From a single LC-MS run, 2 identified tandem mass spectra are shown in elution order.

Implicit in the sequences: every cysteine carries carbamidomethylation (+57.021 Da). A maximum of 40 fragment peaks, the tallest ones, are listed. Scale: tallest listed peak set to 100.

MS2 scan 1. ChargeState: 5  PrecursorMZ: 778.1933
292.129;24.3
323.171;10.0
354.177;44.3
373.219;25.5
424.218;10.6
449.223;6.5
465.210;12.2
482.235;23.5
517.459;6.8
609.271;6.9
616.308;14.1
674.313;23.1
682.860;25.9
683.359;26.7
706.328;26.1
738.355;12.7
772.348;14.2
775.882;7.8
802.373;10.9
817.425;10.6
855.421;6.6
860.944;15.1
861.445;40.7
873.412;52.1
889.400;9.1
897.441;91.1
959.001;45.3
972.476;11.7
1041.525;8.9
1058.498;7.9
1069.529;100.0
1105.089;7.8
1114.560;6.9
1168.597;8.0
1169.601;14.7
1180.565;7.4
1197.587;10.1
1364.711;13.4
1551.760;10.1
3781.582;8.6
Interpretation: RPLEQQQPHHIPTSAPVYQQPQQQPVAQSYGGYK via the M+1 peak (confidence 90%)
Chemical formula: C173H261N51O52
Assignments:
292.129;24.3 [YQ internal]
323.171;10.0 [unknown]
354.177;44.3 [QQP internal]
373.219;25.5 [unknown]
424.218;10.6 [y4]
449.223;6.5 [unknown]
465.210;12.2 [unknown]
482.235;23.5 [QQQP internal]
517.459;6.8 [unknown]
609.271;6.9 [unknown]
616.308;14.1 [PVYQQ internal]
674.313;23.1 [y6]
682.860;25.9 [b11^2+]
683.359;26.7 [PHHIPT internal]
706.328;26.1 [unknown]
738.355;12.7 [unknown]
772.348;14.2 [unknown]
775.882;7.8 [y14^2+]
802.373;10.9 [y7]
817.425;10.6 [unknown]
855.421;6.6 [unknown]
860.944;15.1 [b15^2+]
861.445;40.7 [b15^2+ isotope]
873.412;52.1 [y8]
889.400;9.1 [unknown]
897.441;91.1 [unknown]
959.001;45.3 [b17^2+]
972.476;11.7 [y9]
1041.525;8.9 [unknown]
1058.498;7.9 [unknown]
1069.529;100.0 [y10]
1105.089;7.8 [unknown]
1114.560;6.9 [unknown]
1168.597;8.0 [b20^2+]
1169.601;14.7 [unknown]
1180.565;7.4 [y11-NH3]
1197.587;10.1 [y11]
1364.711;13.4 [b11]
1551.760;10.1 [unknown]
3781.582;8.6 [unknown]

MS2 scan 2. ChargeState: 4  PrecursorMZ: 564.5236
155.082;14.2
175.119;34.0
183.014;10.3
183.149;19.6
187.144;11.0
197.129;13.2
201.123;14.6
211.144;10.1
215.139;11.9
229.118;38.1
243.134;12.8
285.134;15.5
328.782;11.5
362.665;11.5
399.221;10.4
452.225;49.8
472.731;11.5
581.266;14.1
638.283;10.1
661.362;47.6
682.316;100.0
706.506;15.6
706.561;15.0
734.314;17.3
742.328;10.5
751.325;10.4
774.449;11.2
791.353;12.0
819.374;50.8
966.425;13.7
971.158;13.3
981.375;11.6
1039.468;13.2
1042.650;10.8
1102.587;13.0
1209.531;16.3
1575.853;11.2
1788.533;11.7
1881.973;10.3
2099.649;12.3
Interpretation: KVELFHYQDGAFHTEYNR via the M+1 peak (confidence 90%)
Chemical formula: C103H144N28O30
Assignments:
155.082;14.2 [unknown]
175.119;34.0 [y1]
183.014;10.3 [unknown]
183.149;19.6 [unknown]
187.144;11.0 [unknown]
197.129;13.2 [unknown]
201.123;14.6 [unknown]
211.144;10.1 [b2-NH3]
215.139;11.9 [unknown]
229.118;38.1 [unknown]
243.134;12.8 [unknown]
285.134;15.5 [unknown]
328.782;11.5 [unknown]
362.665;11.5 [unknown]
399.221;10.4 [unknown]
452.225;49.8 [y3]
472.731;11.5 [unknown]
581.266;14.1 [y4]
638.283;10.1 [unknown]
661.362;47.6 [unknown]
682.316;100.0 [y5]
706.506;15.6 [unknown]
706.561;15.0 [unknown]
734.314;17.3 [unknown]
742.328;10.5 [unknown]
751.325;10.4 [unknown]
774.449;11.2 [unknown]
791.353;12.0 [unknown]
819.374;50.8 [y6]
966.425;13.7 [unknown]
971.158;13.3 [unknown]
981.375;11.6 [unknown]
1039.468;13.2 [unknown]
1042.650;10.8 [unknown]
1102.587;13.0 [unknown]
1209.531;16.3 [y10]
1575.853;11.2 [unknown]
1788.533;11.7 [unknown]
1881.973;10.3 [unknown]
2099.649;12.3 [unknown]

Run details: The specimen is from Homo sapiens. Sample conditions: strain: primary adipose-derived stem cells; medium: StemPro E8 serum- and albumin-free medium; time: 24 h preconditioning; method: nanoUPLC C18 reversed phase, Q Exactive Plus, positive mode, label-free. Protease for the digest: trypsin. The experiment used HCD for fragmentation.